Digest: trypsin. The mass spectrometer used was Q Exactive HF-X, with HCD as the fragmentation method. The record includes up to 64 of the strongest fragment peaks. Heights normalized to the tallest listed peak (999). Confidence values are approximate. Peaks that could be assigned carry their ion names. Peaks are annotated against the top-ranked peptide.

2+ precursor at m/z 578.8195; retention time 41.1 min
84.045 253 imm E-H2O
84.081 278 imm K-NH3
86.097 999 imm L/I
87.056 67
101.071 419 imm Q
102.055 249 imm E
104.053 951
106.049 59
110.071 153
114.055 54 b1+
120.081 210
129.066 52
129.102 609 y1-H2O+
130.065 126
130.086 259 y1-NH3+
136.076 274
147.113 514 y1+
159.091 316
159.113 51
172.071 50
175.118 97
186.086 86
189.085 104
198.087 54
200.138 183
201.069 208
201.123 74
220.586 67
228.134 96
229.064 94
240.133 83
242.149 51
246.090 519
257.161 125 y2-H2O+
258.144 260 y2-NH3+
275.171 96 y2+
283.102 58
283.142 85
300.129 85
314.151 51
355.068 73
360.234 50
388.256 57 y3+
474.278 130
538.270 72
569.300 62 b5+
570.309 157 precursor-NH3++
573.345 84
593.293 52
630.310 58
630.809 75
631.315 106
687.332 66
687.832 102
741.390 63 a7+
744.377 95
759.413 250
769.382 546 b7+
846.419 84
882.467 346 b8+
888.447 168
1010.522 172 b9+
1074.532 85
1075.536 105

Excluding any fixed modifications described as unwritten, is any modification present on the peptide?
Yes, acetylation on the N-terminus.

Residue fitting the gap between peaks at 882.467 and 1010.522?
The two peaks differ by 128.055; this matches glutamine (Q), residue mass 128.059.

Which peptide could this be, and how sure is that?
1. (ac)-AALRDAEIQK 99%
Probable co-eluting peptide: MNINGQWEGEVNGRK, charge 3, m/z 577.95; its peaks: b2+ 246.090, y3+ 360.234, y4+ 474.278, y5+ 573.345, y7+ 759.413, y8+ 888.447, y9+ 1074.532